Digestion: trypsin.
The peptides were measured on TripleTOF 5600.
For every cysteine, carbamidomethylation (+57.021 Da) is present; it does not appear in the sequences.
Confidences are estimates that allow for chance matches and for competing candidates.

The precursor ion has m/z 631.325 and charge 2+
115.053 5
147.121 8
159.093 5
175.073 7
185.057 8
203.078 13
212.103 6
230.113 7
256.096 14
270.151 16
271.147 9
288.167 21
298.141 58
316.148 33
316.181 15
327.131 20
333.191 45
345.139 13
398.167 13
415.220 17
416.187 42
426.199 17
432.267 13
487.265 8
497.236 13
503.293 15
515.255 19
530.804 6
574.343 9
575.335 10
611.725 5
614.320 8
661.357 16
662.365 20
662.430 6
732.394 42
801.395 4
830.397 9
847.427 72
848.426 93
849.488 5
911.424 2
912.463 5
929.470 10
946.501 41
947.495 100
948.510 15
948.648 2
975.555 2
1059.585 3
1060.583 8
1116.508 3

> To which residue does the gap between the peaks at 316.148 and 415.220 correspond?
The residue matching the gap of 99.072 is valine (V), residue mass 99.068.

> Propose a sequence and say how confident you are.
1. DSIVDASAAVWK (0.99)

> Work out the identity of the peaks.
847.43 y8, 298.14 b3-H2O, 333.19 y2, 732.39 y7, 946.50 y9, 316.15 b3, 415.22 b4, 661.36 y6, 503.29 y4, 432.27 y3, 345.14 int. DASA, 929.47 b10, 830.40 b9, 574.34 y5, 185.06 b2-H2O, 175.07 a2, 230.11 int. ASA, 212.10 int. ASA-H2O, 159.09 Imm-W, 1059.59 y10

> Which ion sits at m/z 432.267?
m/z 432.267 is y3: the last 3 residues (VWK), charge 1+.

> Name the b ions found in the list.
b3, b4, b9 and b10.

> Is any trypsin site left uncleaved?
Missed sites: 0.

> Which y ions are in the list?
y2, y3, y4, y5, y6, y7, y8, y9 and y10.